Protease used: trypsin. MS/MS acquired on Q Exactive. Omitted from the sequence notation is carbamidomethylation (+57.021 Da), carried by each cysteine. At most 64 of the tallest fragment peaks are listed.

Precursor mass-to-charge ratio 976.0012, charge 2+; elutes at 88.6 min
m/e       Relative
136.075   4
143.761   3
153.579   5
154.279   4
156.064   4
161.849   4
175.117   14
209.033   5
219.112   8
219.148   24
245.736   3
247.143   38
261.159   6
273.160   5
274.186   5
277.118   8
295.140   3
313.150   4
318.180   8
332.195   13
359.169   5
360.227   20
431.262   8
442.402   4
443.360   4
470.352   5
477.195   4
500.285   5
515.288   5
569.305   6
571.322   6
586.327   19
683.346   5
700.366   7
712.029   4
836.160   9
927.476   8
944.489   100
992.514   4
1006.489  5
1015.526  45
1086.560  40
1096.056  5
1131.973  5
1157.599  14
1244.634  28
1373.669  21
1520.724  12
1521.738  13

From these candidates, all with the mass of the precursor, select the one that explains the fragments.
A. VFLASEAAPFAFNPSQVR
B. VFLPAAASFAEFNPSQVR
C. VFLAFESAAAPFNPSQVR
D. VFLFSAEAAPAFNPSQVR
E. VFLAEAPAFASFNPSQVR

Choose C, VFLAFESAAAPFNPSQVR. b and y ions matched to peaks: 8 for A, 6 for B, 14 for C, 9 for D and 8 for E.

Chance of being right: 0.99
Marked peaks: 175.117 is y1; 219.112 is internal AF; 219.148 is a2; 247.143 is b2; 261.159 is internal FL; 274.186 is y2; 277.118 is internal FE; 295.140 is internal PSQ-H2O; 313.150 is internal PSQ; 332.195 is internal FLA; 359.169 is internal PFN; 360.227 is b3; 431.262 is b4; 569.305 is y5-NH3; 586.327 is y5; 683.346 is y6-NH3; 700.366 is y6; 944.489 is y8; 1015.526 is y9; 1086.560 is y10; 1157.599 is y11; 1244.634 is y12; 1373.669 is y13; 1520.724 is y14; 1521.738 is y14 13C